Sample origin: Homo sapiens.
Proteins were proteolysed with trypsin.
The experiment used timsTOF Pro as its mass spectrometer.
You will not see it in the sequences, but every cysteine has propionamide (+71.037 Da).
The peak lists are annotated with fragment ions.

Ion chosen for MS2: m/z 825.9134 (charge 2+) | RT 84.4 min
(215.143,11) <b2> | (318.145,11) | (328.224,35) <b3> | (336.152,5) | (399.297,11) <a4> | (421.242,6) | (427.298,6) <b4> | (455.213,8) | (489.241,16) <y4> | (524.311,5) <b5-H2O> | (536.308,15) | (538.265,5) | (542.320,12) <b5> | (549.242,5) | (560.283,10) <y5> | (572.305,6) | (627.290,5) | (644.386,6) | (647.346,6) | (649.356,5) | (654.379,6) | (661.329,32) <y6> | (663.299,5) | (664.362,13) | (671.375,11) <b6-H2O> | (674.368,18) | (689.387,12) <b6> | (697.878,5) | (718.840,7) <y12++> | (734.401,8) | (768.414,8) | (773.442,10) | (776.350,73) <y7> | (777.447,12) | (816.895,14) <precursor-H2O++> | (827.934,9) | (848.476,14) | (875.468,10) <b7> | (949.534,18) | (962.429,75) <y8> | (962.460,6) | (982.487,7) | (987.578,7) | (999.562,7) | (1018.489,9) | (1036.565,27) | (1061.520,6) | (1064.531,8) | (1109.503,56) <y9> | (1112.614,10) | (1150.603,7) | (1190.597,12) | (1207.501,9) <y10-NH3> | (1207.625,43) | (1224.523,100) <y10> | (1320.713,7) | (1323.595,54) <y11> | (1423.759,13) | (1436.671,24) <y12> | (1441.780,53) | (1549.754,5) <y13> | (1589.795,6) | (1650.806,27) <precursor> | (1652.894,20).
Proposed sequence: TILVDFWDTAGQER
Estimated confidence: firm
Alternatives: nothing close
Mods: none
Molecular formula: C74H111N19O24
Theoretical neutral mass: 1649.8049 Da
Precursor mass error: +4.4 ppm
Bond coverage: 10 of 13
Order not fixed by the main ion series: G11-R14